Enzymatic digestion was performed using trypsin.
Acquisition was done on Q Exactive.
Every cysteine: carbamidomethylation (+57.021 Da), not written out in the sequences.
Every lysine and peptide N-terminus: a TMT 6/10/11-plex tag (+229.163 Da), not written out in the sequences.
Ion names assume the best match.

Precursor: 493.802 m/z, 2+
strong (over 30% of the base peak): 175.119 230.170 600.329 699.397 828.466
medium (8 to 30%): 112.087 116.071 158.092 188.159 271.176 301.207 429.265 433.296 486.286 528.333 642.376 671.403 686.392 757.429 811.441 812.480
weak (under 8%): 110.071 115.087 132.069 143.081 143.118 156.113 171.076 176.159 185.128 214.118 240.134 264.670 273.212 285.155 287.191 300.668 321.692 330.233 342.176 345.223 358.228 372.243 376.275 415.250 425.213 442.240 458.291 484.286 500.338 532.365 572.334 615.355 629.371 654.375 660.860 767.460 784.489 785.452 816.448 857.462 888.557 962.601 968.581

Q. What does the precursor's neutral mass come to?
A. Neutral mass = 2 × (m/z − 1.00728) = 985.589 Da.

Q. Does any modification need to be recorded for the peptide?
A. No.

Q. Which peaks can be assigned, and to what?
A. 175.119 (y_1) | 629.371 (y_6) | 287.191 (b_1) | 358.228 (b_2) | 415.250 (b_3) | 486.286 (b_4) | 600.329 (b_5) | 699.397 (b_6) | 812.480 (b_7) | 158.092 (y_1-NH3) | 271.176 (y_2-NH3) | 484.286 (y_4-NH3) | 330.233 (a_2) | 458.291 (a_4) | 572.334 (a_5) | 671.403 (a_6) | 784.489 (a_7) | 214.118 (internal-NV) | 285.155 (internal-ANV) | 342.176 (internal-GANV) | 112.087 (imm. R-NH3) | 230.170 (tag ion)

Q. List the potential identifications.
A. GAGANVLR [0.98]

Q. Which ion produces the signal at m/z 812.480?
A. m/z 812.480 is identified as b_7, representing the first 7 residues (GAGANVL), charge 1+.

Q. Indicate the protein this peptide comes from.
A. ADP/ATP translocase (NEMVEDRAFT_v1g246069, A7SLQ2), residues 273 to 280.

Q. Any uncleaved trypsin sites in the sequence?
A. None present.